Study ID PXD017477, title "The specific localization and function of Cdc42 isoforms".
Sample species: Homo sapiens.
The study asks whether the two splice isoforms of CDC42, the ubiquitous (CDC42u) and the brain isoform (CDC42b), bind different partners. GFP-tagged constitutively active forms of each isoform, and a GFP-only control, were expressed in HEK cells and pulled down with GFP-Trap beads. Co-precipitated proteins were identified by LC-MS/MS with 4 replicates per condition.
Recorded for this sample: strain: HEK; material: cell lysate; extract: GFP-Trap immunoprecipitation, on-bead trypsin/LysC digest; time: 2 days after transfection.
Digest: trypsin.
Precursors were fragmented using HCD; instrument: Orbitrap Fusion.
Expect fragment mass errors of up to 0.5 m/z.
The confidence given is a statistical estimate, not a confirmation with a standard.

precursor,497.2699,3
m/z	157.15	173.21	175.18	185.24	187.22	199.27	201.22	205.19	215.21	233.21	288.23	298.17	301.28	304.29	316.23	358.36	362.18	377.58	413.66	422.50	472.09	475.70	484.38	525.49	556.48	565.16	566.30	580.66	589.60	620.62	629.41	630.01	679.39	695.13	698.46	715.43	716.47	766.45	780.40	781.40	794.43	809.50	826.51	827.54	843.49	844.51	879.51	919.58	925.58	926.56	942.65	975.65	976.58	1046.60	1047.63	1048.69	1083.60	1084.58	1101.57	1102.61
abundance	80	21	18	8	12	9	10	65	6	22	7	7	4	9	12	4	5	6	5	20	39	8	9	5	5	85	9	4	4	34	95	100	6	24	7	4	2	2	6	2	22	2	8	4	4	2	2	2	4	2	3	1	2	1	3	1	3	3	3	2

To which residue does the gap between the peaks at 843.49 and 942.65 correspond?
Observed 99.16, residue mass 99.07, matched to valine (V).

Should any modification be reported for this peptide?
No, none.

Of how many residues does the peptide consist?
The peptide is 12 residues long.

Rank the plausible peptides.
{"TMEWVQTIGLRR": "near certain"}

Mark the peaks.
629.41	y10^2
565.16	y9^2
157.15	y1-H2O
205.19	a2
472.09	y8^2
620.62	y10-H2O^2
695.13	y11^2
233.21	b2
422.50	y7^2
175.18	y1
484.38	y4-NH3
826.51	y7-NH3
698.46	y6-NH3
215.21	b2-H2O
362.18	b3
358.36	y6^2
925.58	y8-NH3
843.49	y7
715.43	y6
827.54	y7-NH3+i
942.65	y8
926.56	y8-NH3+i
844.51	y7+i
716.47	y6+i
1046.60	b9